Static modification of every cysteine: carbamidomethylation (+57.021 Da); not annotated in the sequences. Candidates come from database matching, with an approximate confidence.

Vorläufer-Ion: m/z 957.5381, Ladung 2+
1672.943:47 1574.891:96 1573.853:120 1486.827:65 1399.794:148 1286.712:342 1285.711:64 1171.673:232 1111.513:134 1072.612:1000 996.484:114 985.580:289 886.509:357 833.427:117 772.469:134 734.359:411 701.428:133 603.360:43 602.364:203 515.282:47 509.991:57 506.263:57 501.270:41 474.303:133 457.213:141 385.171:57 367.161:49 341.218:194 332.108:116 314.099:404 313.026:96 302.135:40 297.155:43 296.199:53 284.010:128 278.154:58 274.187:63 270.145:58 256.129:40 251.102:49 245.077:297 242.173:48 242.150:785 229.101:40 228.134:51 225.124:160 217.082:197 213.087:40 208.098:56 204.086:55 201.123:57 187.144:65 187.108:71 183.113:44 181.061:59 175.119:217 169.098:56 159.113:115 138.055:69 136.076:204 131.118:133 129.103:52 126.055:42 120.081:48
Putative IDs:
#1 LQVSSIN[+0.9840]VSVNAVQTVVR (0.99)
Molecular formula: C82H144N24O28; Precursor mass error: +1.8 ppm; Bonds covered: 15 of 17; From protein: Platelet-derived growth factor receptor beta (PDGFRB, P09619); Taxon: Homo sapiens; Observed mass: 1913.062 Da; Residues whose order the peaks leave open: L1-Q2, T15-V16
Labelled peaks:
VS-CO internal 159.11
VS-H2O internal 169.10
y1 175.12
SI-H2O internal 183.11
VS internal 187.11
SI internal 201.12
b2-NH3 225.12
QV internal 228.13
b2 242.15
y2 274.19
N[+0.9840]VS internal 302.14
b3 341.22
y4 474.30
b5 515.28
y5 602.36
y6 701.43
y7 772.47
y8 886.51
y9 985.58
y10 1072.61
y11 1171.67
y12 1286.71
y13 1399.79
y14 1486.83
y15 1573.85
y16 1672.94

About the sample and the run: Sample organism: Homo sapiens. The digesting enzyme was trypsin. Fragmentation | HCD.